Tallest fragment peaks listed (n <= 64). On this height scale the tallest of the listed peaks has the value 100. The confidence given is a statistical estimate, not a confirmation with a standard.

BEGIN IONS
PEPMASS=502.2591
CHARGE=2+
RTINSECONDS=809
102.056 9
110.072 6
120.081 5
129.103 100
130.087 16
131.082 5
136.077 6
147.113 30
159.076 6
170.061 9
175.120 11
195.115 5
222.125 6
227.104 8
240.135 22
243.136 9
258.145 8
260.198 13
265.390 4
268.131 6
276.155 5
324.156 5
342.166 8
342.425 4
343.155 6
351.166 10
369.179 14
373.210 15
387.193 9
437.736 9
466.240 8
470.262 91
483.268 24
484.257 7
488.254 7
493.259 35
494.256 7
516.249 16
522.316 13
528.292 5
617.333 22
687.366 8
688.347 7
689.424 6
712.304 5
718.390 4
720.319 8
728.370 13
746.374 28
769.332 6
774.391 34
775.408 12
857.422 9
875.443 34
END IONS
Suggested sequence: EKEFPPEK (secure, 99%)
Calculated monoisotopic mass: 1002.5022 Da
Precursor mass error: +1.4 ppm
Bond coverage: 7 of 7
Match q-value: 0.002
Precursor neutral mass: 1002.504 Da
Termini: one end was not made by the enzyme
Residues whose order the peaks leave open: none
What each peak is: a1 at 102.056, Imm-F at 120.081, y1-H2O at 129.103, y1-NH3 at 130.087, y1 at 147.113, int PP at 195.115, int PE at 227.104, b2-H2O at 240.135, b2 at 258.145, y2 at 276.155, int PPE at 324.156, b3-H2O at 369.179, y3 at 373.210, b3 at 387.193, y7++ at 437.736, y4 at 470.262, precursor-H2O++ at 493.259, b4-H2O at 516.249, y5 at 617.333, b6 at 728.370, y6 at 746.374

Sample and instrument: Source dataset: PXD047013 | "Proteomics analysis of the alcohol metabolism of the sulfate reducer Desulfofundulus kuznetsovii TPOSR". Material from Desulfofundulus sp. TPOSR was analysed. Sample details: strain: TPOSR (DSM 110707); genome: GCF_011393055.1; material: cells; treatment: lactate (20 mM) as electron donor; time: mid-exponential phase. Proteolytic enzyme: trypsin. Instrument used: Orbitrap Exploris 480. Fragmentation used: HCD.